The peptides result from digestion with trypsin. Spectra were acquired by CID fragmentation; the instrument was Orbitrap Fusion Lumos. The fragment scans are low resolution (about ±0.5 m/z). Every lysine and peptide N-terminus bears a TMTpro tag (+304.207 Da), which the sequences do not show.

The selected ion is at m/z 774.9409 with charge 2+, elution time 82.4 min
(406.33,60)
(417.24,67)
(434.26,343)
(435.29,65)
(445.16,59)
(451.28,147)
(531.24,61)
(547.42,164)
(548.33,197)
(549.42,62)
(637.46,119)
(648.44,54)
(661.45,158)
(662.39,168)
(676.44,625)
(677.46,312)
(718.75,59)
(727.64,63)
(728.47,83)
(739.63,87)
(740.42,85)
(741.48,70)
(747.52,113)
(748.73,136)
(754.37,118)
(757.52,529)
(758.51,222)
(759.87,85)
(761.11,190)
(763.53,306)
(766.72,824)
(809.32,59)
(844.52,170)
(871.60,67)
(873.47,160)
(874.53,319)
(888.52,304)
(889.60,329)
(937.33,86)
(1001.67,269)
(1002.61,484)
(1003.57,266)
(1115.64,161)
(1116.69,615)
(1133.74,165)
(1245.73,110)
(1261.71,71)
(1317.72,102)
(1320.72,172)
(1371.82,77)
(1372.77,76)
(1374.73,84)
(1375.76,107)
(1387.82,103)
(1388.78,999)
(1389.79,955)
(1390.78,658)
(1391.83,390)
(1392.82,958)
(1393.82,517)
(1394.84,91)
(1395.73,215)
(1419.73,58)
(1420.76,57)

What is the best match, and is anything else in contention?
1. ELEVLLMQNR	0.99

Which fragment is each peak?
417.24 (y_3 +QNR), 548.33 (y_4 +M), 661.45 (y_5 +L), 873.47 (y_7 +VL), 1002.61 (y_8 +E), 1115.64 (y_9 +L), 434.26 (b_1 +E), 547.42 (b_2 +L), 676.44 (b_3 +E), 888.52 (b_5 +VL), 1001.67 (b_6 +L), 1374.73 (b_9 +MQN), 531.24 (y_4-NH3), 757.52 (b_4-H2O), 871.60 (b_5-NH3), 406.33 (a_1), 648.44 (a_3), 747.52 (a_4), 435.29 (b_1 M+1), 549.42 (y_4 M+1), 677.46 (b_3 M+1), 758.51 (b_4-H2O M+1), 1003.57 (y_8 M+1)

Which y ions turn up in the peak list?
y3, y4, y5, y7, y8 and y9.

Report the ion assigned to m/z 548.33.
That peak, m/z 548.33, is y_4: the last 4 residues (MQNR), charge 1+.

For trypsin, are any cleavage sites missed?
There are none.

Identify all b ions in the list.
b1, b2, b3, b5, b6 and b9.